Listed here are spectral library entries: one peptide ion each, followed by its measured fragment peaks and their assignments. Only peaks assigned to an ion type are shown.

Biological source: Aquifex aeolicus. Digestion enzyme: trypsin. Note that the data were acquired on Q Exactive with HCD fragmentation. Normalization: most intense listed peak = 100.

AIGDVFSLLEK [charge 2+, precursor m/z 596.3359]
- pic 157.134 / 100 [a2]
- pic 171.113 / 5 [int(IG)]
- pic 173.128 / 6 [int(SL-CO)]
- pic 183.113 / 4 [int(SL-H2O)]
- pic 185.129 / 23 [b2]
- pic 199.181 / 27 [int(LL-CO)]
- pic 201.124 / 11 [int(SL)]
- pic 215.139 / 7 [int(LE-CO)]
- pic 227.175 / 22 [int(LL)]
- pic 242.149 / 5 [b3]
- pic 243.134 / 6 [int(LE)]
- pic 258.145 / 6 [y2-H2O]
- pic 272.124 / 6 [int(GDV)]
- pic 276.156 / 6 [y2]
- pic 286.139 / 8 [int(IGD)]
- pic 357.176 / 6 [b4]
- pic 389.239 / 13 [y3]
- pic 502.326 / 8 [y4]
- pic 589.354 / 12 [y5]
- pic 736.426 / 25 [y6]
- pic 835.496 / 16 [y7]
- pic 950.516 / 8 [y8]
- pic 989.541 / 5 [y9-H2O]
- pic 1007.540 / 88 [y9]
Assignment confidence: 0.99

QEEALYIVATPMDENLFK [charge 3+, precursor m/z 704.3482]
- pic 171.114 / 9 [int(VA)]
- pic 173.093 / 8 [int(AT)]
- pic 185.165 / 11 [int(IV-CO)]
- pic 213.160 / 9 [int(IV)]
- pic 240.099 / 6 [b2-H2O]
- pic 241.083 / 11 [b2-NH3]
- pic 258.110 / 8 [b2]
- pic 277.154 / 14 [y2-NH3]
- pic 294.183 / 11 [y2]
- pic 344.128 / 7 [int(PMD)]
- pic 348.195 / 8 [int(ALY)]
- pic 370.128 / 12 [b3-NH3]
- pic 441.163 / 16 [b4-NH3]
- pic 458.189 / 6 [b4]
- pic 477.235 / 7 [int(EALY)]
- pic 497.239 / 40 [y8^2]
- pic 521.308 / 7 [y4]
- pic 553.267 / 10 [b5-H2O]
- pic 554.254 / 11 [b5-NH3]
- pic 571.268 / 21 [b5]
- pic 574.279 / 7 [y10-H2O^2]
- pic 587.218 / 10 [int(PMDEN)]
- pic 650.359 / 11 [y5]
- pic 716.324 / 17 [b6-H2O]
- pic 717.304 / 15 [b6-NH3]
- pic 734.337 / 56 [b6]
- pic 765.382 / 20 [y6]
- pic 829.405 / 18 [b7-H2O]
- pic 830.391 / 13 [b7-NH3]
- pic 847.420 / 44 [b7]
- pic 896.414 / 22 [y7]
- pic 928.490 / 6 [b8-H2O]
- pic 993.471 / 100 [y8]
- pic 1094.527 / 22 [y9]
- pic 1147.550 / 15 [y10-H2O]
- pic 1165.558 / 20 [y10]
- pic 1246.629 / 9 [y11-H2O]
Assignment confidence: 0.99

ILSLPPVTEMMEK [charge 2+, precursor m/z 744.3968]
- pic 169.134 / 1 [int(PV-CO)]
- pic 173.128 / 5 [int(LS-CO)]
- pic 183.149 / 3 [int(LP-CO)]
- pic 197.128 / 2 [int(PV)]
- pic 199.180 / 29 [a2]
- pic 201.123 / 6 [int(LS)]
- pic 211.144 / 2 [int(LP)]
- pic 227.175 / 27 [b2]
- pic 258.143 / 1 [y2-H2O]
- pic 294.181 / 3 [int(PPV)]
- pic 296.197 / 39 [b3-H2O]
- pic 314.207 / 26 [b3]
- pic 395.228 / 3 [int(SLPP)]
- pic 407.195 / 1 [y3]
- pic 409.281 / 6 [b4-H2O]
- pic 482.727 / 4 [y8^2]
- pic 524.272 / 4 [int(PPVTE)]
- pic 531.254 / 39 [y9^2]
- pic 538.236 / 3 [y4]
- pic 558.260 / 1 [int(PVTEM)]
- pic 655.312 / 5 [int(PPVTEM)]
- pic 667.277 / 2 [y5]
- pic 768.323 / 6 [y6]
- pic 867.393 / 2 [y7]
- pic 964.447 / 17 [y8]
- pic 1043.489 / 5 [y9-H2O]
- pic 1061.500 / 100 [y9]
- pic 1174.584 / 4 [y10]
- pic 1261.618 / 19 [y11]
- pic 1374.700 / 2 [y12]
Assignment confidence: 0.99